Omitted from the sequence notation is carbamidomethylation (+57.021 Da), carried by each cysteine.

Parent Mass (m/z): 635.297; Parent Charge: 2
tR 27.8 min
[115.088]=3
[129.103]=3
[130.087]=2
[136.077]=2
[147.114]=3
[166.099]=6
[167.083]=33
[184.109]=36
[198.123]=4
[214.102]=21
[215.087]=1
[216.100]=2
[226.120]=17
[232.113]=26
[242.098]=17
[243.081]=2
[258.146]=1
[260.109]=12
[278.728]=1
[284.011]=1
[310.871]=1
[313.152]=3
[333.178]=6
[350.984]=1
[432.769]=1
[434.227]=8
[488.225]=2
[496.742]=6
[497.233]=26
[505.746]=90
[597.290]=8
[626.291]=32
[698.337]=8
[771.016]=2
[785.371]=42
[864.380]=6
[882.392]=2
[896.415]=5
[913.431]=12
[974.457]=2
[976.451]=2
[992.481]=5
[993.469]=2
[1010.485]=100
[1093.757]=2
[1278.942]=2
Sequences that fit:
1. QMPQSTYTGEK, 0.99
Formula: C53H84N14O20S
Theoretical neutral mass: 1268.5707 Da
Intensity explained: 77%
Observed mass: 1268.579 Da
Assigned peaks:
129.103 → y1-H2O
130.087 → y1-NH3
136.077 → Imm-Y
147.114 → y1
198.123 → PQ-CO internal
216.100 → QS internal
226.120 → PQ internal
232.113 → a2
242.098 → b2-H2O
243.081 → b2-NH3
258.146 → y2-H2O
260.109 → b2
313.152 → PQS internal
333.178 → y3
434.227 → y4
496.742 → y9-H2O^2
497.233 → y9-NH3^2
505.746 → y9^2
597.290 → y5
626.291 → prec-H2O^2
698.337 → y6
785.371 → y7
913.431 → y8
992.481 → y9-H2O
1010.485 → y9

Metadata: Species sampled: Homo sapiens. Fragmentation used: HCD.